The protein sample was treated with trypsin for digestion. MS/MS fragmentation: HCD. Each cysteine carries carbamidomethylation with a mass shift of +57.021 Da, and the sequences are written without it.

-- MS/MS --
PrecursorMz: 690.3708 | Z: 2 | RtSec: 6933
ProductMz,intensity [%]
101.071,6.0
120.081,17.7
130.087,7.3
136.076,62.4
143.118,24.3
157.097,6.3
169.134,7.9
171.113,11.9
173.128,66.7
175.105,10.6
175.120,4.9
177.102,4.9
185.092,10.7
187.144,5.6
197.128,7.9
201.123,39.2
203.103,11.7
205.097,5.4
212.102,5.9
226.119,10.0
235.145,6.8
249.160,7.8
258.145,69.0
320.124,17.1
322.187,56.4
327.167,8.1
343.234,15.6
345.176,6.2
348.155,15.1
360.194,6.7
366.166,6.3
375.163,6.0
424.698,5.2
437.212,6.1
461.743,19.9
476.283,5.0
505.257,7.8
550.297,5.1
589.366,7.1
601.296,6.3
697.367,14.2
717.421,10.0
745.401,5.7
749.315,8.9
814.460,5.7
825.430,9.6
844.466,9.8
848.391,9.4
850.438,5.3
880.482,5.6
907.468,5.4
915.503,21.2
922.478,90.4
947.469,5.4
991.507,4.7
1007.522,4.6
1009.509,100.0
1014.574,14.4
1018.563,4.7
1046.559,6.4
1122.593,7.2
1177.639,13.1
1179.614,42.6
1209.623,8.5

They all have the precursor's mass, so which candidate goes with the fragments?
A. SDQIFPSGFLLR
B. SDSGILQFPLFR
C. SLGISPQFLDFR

C, that is, SLGISPQFLDFR. Ion types: b and y; matched: 1 for A, 2 for B and 14 for C.

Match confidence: 99%
Fragment matches: y1+ +R at 175.120 | y2+ +F at 322.187 | y3+ +D at 437.212 | y4+ +L at 550.297 | y5+ +F at 697.367 | y6+ +Q at 825.430 | y7+ +P at 922.478 | y7++ at 461.743 | y8+ +S at 1009.509 | y8++ at 505.257 | y9+ +I at 1122.593 | y10+ +G at 1179.614 | b2+ +SL at 201.123 | b3+ +G at 258.145 | y8-H2O+ at 991.507 | a2+ at 173.128 | int LG-CO at 143.118 | int SP-CO at 157.097 | int LG at 171.113 | int SP at 185.092 | int PQ at 226.119 | int PQFLD at 601.296 | Q immonium at 101.071 | F immonium at 120.081